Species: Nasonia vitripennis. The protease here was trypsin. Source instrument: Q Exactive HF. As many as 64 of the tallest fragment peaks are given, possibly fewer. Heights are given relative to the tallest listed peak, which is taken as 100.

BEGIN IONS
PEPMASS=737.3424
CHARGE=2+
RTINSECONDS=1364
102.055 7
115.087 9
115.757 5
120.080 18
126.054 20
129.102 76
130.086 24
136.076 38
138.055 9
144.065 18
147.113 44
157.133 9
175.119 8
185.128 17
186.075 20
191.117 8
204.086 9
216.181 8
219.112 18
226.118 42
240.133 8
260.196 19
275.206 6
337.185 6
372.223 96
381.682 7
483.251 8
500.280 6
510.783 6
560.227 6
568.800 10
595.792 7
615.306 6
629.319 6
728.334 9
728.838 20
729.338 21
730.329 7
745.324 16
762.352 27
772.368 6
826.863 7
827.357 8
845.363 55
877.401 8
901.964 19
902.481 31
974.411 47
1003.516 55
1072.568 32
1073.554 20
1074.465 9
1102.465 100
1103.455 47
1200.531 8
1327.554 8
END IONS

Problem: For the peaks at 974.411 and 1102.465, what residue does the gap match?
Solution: A residue mass of 128.059, that of glutamine (Q), matches the observed gap of 128.054.

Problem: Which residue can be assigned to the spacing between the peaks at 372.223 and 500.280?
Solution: The two peaks differ by 128.057; this matches glutamine (Q), residue mass 128.059.

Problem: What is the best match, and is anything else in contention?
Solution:
- [Acetyl]-SDRESLDEQPQK (confidence 0.99)

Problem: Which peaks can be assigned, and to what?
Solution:
y1 147.11
y3 372.22
y4 500.28
y5 629.32
y10^2 615.31
b6 730.33
b7 845.36
b8 974.41
b9 1102.47
b11 1327.55
y1-18 129.10
y1-17 130.09
y4-17 483.25
b7-18 827.36
a1 102.06
a9 1074.47
parent-18^2 728.33
parent-17^2 728.84
parent-17^2 M+1 729.34

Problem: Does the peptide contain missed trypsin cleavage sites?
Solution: Missed cleavages: 1; C-terminal to R3.